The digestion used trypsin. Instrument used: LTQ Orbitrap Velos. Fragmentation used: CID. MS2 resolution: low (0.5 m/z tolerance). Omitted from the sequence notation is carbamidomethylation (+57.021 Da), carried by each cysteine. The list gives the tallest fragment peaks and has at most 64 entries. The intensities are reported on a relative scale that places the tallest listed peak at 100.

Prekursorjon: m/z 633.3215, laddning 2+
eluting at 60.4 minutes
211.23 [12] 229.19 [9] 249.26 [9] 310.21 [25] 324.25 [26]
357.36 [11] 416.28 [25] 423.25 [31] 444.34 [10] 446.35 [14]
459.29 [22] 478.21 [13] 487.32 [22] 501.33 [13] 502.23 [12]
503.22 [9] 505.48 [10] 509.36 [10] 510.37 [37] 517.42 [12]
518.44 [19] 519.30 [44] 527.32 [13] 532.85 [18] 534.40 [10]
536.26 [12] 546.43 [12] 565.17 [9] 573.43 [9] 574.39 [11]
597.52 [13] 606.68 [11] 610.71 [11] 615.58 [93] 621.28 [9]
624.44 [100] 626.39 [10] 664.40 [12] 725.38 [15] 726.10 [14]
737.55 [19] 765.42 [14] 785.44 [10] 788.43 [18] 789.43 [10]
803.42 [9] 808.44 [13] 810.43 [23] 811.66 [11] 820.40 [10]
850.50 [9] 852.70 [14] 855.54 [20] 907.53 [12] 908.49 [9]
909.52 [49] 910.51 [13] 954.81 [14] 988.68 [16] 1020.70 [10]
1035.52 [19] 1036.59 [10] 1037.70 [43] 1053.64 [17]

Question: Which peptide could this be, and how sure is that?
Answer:
- VEQGSTFADALK | 99%

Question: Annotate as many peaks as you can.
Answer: 624.44 p-H2O++, 909.52 y9+, 519.30 y10++, 1037.70 y10+, 510.37 y10-H2O++, 852.70 y8+, 765.42 y7+, 446.35 y4+, 910.51 y9+ 13C, 501.33 b5+, 664.40 y6+, 517.42 y5+, 211.23 b2-H2O+, 357.36 b3+, 820.40 b8+, 803.42 b8-NH3+, 229.19 b2+

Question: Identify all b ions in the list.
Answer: b2, b3, b5 and b8.